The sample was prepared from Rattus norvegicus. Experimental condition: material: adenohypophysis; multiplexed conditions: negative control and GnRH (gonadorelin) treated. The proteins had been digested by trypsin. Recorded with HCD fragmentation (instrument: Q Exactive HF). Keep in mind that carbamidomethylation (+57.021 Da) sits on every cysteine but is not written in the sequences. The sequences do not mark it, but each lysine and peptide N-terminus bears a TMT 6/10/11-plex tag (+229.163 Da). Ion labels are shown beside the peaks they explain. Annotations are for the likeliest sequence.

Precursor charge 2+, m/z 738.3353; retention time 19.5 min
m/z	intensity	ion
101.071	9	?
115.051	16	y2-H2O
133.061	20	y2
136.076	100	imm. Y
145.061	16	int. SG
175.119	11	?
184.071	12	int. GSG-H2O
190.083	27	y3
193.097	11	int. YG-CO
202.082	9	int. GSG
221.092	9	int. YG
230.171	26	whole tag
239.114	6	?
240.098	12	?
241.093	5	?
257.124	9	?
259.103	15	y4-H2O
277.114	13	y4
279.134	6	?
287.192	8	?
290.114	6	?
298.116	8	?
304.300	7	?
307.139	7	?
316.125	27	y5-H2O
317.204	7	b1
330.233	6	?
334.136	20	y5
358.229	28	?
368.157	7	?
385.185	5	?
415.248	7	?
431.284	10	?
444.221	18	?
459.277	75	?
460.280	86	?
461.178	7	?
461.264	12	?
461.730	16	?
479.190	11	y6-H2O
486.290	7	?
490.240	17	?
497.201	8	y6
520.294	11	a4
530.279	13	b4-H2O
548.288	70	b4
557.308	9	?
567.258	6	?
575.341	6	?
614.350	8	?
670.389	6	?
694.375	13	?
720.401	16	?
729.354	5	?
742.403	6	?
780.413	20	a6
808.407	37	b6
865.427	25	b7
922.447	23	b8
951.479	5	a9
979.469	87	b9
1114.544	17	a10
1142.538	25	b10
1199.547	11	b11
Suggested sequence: SSGSPYGGGYGSGGG (very high, 99%)
Calculated monoisotopic mass: 1474.6527 Da
Intensity explained: 60%
Backbone bonds with an ion: 10 of 14
Specificity: one end was not made by the enzyme
Order taken from the database: S2-S4, P5-Y6